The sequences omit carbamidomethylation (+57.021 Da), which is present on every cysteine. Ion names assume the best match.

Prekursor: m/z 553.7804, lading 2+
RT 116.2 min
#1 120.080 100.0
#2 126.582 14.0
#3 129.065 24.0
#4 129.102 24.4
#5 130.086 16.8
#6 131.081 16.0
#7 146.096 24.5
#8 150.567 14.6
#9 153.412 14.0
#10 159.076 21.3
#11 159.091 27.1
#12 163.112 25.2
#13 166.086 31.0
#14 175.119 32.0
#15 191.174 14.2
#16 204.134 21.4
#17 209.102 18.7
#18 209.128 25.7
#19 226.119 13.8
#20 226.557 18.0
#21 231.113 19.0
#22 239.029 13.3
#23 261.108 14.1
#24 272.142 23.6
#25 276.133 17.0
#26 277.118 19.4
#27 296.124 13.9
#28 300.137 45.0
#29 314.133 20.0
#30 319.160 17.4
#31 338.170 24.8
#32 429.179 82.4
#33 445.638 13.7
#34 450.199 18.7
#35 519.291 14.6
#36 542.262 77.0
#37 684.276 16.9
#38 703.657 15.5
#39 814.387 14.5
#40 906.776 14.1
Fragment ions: 166.086: y1 +F, 300.137: b2 +[Delta:H(2)C(2)]-LC, 429.179: b3 +E, 542.262: b4 +L, 276.133: y2-H2O, 277.118: y2-NH3, 272.142: a2, 120.080: immonium F
Possible sequences: {"[Delta:H(2)C(2)]-LCELLSAQF": "90%"}
Mods: an acetaldehyde adduct on the N-terminus | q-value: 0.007 | Protein's organism: Homo sapiens | Observed mass: 1105.546 Da

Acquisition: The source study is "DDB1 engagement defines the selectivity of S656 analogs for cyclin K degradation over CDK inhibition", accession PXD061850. Origin (species): Homo sapiens. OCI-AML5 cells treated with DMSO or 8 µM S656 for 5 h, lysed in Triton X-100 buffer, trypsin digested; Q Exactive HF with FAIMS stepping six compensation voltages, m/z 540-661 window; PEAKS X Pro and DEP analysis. Sample details: strain: OCI-AML5; material: cells. The sample was digested using trypsin. Which instrument and fragmentation? Q Exactive HF and HCD.